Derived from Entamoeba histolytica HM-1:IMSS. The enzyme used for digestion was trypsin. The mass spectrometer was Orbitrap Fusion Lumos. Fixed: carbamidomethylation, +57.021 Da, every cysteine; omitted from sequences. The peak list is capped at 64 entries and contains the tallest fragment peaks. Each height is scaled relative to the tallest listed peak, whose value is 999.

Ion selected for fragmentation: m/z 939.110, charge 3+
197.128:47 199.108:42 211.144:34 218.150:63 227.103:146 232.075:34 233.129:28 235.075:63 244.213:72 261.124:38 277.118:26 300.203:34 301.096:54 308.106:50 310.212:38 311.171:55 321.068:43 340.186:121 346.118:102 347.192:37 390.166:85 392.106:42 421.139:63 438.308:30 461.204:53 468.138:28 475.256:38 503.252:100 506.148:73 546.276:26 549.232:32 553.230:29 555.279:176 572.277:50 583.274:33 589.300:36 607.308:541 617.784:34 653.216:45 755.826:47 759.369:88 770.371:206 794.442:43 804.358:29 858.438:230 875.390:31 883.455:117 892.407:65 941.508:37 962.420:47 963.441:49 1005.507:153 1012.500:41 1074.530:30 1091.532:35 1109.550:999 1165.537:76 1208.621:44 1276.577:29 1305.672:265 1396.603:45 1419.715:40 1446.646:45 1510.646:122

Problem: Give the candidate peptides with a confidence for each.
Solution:
  SM(ox)GEKPIVFCCANPVPEIYPYEAK 0.99

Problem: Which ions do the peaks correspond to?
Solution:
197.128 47 int(PV)
199.108 42 int(PE-28)
211.144 34 int(PI)
218.150 63 y2
227.103 146 int(PE)
232.075 34 int(CA)
233.129 28 int(YP-28)
235.075 63 b2
244.213 72 ?
261.124 38 int(YP)
277.118 26 ?
300.203 34 ?
301.096 54 ?
308.106 50 int(FC)
310.212 38 int(PIV)
311.171 55 int(NPV)
321.068 43 int(CC)
340.186 121 int(PEI)
346.118 102 int(CAN)
347.192 37 y3
390.166 85 int(PYE)
392.106 42 int(CCA)
421.139 63 b4
438.308 30 int(KPIV)
461.204 53 int(PYEA)
468.138 28 int(FCC)
475.256 38 ?
503.252 100 b9(2+)
506.148 73 int(CCAN)
546.276 26 y9-18(2+)
549.232 32 b5
553.230 29 int(YPYE)
555.279 176 y9(2+)
572.277 50 ?
583.274 33 b10(2+)
589.300 36 y5-18
607.308 541 y5
617.784 34 ?
653.216 45 ?
755.826 47 b13(2+)
759.369 88 b7
770.371 206 y6
794.442 43 b8-64
804.358 29 b14(2+)
858.438 230 b8
875.390 31 ?
883.455 117 y7
892.407 65 ?
941.508 37 b9-64
962.420 47 ?
963.441 49 ?
1005.507 153 b9
1012.500 41 y8
1074.530 30 ?
1091.532 35 y9-18
1109.550 999 y9
1165.537 76 b10
1208.621 44 y10
1276.577 29 ?
1305.672 265 y11
1396.603 45 b12
1419.715 40 y12
1446.646 45 b13-64
1510.646 122 b13